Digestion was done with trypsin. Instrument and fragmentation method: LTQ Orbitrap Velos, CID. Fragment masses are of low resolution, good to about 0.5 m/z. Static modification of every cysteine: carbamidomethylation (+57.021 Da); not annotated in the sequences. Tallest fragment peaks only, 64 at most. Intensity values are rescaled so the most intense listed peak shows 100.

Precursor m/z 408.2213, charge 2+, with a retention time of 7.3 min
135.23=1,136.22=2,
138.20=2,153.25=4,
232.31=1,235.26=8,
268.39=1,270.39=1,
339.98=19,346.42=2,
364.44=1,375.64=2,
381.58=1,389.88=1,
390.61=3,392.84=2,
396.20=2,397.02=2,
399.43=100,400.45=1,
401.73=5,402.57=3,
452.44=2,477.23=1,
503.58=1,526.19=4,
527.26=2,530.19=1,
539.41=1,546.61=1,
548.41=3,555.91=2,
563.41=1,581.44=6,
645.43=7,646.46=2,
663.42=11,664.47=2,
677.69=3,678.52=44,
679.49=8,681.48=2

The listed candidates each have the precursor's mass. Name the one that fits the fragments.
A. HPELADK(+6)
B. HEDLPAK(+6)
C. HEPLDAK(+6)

A = HPELADK(+6). Counting the matched b and y ions gives 11 for A, 4 for B and 7 for C.

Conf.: firm, 99%
Peak labels: y1 (153.25); b2 (235.26); y6^2 (339.98); parent-H2O^2 (399.43); y4 (452.44); b5 (548.41); y5 (581.44); b6-H2O (645.43); b6-H2O+i (646.46); b6 (663.42); b6+i (664.47); y6 (678.52); y6+i (679.49)